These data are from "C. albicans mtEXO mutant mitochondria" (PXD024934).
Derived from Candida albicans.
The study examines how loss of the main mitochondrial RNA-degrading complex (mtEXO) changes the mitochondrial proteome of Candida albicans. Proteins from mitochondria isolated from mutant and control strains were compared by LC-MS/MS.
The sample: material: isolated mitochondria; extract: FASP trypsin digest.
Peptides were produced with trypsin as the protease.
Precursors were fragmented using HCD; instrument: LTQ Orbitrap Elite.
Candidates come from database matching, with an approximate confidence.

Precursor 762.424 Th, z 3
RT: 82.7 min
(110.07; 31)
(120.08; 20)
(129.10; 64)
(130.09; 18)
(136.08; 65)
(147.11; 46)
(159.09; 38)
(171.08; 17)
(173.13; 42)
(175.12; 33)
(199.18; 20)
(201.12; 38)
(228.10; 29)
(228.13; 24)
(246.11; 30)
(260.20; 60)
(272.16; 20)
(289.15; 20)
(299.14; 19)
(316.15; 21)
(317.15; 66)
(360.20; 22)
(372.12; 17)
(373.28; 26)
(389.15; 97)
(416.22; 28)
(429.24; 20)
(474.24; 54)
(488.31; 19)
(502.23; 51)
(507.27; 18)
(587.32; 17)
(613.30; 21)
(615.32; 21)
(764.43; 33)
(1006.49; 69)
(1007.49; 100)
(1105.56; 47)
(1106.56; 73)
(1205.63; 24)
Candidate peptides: {"SIAVHPSKPYILTSSDDLTIK": "toss-up"}
Measured neutral mass: 2284.250 Da
Interpreted peaks:
| m/z | ion |
|---|---|
| 136.08 | imm. Y |
| 129.10 | y1-H2O |
| 260.20 | y2 |
| 147.11 | y1 |
| 173.13 | a2 |
| 201.12 | b2 |
| 110.07 | imm. H |
| 272.16 | b3 |
| 130.09 | y1-NH3 |
| 587.32 | b6-H2O |